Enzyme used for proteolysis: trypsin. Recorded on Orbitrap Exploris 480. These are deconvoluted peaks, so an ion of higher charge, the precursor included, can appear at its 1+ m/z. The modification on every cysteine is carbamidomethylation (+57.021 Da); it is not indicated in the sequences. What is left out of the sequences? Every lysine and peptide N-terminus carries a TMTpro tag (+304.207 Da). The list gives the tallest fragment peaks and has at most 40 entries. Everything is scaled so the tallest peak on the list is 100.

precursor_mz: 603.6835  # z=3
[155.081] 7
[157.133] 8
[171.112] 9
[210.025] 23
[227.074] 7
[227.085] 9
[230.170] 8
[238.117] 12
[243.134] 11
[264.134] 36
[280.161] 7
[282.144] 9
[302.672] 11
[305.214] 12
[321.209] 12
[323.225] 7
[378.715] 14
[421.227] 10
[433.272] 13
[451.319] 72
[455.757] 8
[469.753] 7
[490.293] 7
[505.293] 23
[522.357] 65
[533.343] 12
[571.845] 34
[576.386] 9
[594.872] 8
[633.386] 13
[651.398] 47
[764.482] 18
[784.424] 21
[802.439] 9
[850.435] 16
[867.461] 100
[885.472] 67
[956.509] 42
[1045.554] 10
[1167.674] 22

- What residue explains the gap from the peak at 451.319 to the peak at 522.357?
  The gap comes to 71.038. The residue that fits is alanine (A), residue mass 71.037.

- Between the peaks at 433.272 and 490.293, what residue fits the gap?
  It works out to 57.021, which fits glycine (G) (residue mass 57.021).

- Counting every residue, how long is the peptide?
  The peptide is 12 residues long.

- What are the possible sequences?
  QGNPTTAALEAK
Confidence in the match: high, 99%

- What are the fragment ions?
  451.319	y1
522.357	y2
651.398	y3
764.482	y4
433.272	b1
490.293	b2
802.439	b5
1045.554	b8
633.386	y3-H2O
784.424	b5-H2O
885.472	b6-H2O
956.509	b7-H2O
243.134	int(LE)
305.214	intact tag

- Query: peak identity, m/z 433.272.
  That's b1 at m/z 433.272, in other words the first residue (Q), charge 1+.

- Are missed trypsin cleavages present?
  No site was missed.